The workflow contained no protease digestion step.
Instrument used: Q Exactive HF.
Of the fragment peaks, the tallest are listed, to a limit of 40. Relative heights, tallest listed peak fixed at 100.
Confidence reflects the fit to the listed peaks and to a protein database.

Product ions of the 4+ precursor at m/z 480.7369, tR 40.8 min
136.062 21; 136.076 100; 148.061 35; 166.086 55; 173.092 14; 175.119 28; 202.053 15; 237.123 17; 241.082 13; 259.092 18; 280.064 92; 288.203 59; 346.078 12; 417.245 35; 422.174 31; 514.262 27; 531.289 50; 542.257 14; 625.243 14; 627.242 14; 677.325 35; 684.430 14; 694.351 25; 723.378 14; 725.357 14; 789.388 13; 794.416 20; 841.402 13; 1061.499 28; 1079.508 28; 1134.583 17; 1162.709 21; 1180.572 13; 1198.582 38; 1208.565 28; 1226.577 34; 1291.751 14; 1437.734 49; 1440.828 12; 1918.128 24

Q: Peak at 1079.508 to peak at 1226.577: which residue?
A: Taking the difference yields 147.069, in agreement with phenylalanine (F), residue mass 147.068.

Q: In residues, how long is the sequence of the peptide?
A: It has 14 residues.

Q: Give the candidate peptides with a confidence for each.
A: M(+15.99)EKIWHHTFYNELR
Probability correct: 0.90
Runners-up: MEKIW(+15.99)HHTFYNELR (confidence 0.10)
The peaks do not settle the modification site.

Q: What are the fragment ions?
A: 136.076 is immonium Y | 175.119 is y1 | 288.203 is y2 | 417.245 is y3 | 514.262 is y4-NH3 | 531.289 is y4 | 677.325 is y5-NH3 | 694.351 is y5 | 841.402 is b6 | 1061.499 is b8-H2O | 1079.508 is b8 | 1198.582 is y9-H2O | 1208.565 is b9-H2O | 1226.577 is b9

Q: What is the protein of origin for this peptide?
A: Actin, cytoplasmic 2 (ACTG1, P63261, Homo sapiens), residues 82 to 95 (shared; other genes: 8).

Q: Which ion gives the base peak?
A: The m/z 136.076 peak is immonium Y, meaning the immonium ion of tyrosine.